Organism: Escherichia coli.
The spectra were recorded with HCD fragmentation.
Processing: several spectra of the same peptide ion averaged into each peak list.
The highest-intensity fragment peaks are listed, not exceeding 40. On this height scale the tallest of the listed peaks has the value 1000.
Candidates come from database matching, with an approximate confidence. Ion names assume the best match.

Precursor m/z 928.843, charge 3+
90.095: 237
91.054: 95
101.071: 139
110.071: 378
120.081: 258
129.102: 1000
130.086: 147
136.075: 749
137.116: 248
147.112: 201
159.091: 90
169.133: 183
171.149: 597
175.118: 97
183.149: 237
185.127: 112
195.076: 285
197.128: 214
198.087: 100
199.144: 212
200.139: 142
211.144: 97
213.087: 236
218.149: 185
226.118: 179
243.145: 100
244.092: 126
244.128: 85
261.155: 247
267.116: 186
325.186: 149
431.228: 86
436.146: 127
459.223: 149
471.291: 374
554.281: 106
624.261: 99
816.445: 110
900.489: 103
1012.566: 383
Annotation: y1 147.112, y2 218.149, y7 816.445, y9 1012.566, b2 199.144, y1-H2O 129.102, y1-NH3 130.086, y2-H2O 200.139, a2 171.149, int(PVLED) 554.281, imm. Q 101.071, imm. F 120.081
ID: VVSNAN[Deamidated]KVNLKFEEAKPVLEDQLAK
Conf.: speculative, 25%
Close rivals: VVSN[Deamidated]ANKVNLKFEEAKPVLEDQLAK (speculative, 20%); VVSNANKVN[Deamidated]LKFEEAKPVLEDQLAK (speculative, 15%)